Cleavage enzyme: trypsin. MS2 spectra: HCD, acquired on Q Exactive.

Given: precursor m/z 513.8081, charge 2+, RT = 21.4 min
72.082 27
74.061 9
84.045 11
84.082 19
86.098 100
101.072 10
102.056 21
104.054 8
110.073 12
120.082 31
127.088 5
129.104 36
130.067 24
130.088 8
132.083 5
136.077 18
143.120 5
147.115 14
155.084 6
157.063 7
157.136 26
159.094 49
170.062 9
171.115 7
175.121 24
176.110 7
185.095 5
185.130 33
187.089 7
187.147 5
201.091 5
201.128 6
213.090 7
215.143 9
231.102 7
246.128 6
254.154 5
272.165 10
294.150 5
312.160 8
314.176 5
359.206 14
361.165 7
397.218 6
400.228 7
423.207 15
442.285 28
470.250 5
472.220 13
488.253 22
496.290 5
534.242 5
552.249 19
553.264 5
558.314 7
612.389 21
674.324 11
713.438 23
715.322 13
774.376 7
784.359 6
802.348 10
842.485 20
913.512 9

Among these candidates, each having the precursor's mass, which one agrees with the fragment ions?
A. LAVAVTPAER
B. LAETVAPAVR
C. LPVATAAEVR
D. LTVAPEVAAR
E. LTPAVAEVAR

B - LAETVAPAVR. Matching b and y ions: 4 for A, 8 for B, 2 for C, 3 for D and 3 for E.

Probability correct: 99%
Fragment matches:
mz,ion
175.121,y1
442.285,y4
612.389,y6
713.438,y7
842.485,y8
913.512,y9
185.130,b2
314.176,b3
496.290,y5-NH3
397.218,b4-H2O
157.136,a2
254.154,internal TVA-H2O
272.165,internal TVA
72.082,imm V
74.061,imm T
84.045,imm E-H2O
86.098,imm L/I
102.056,imm E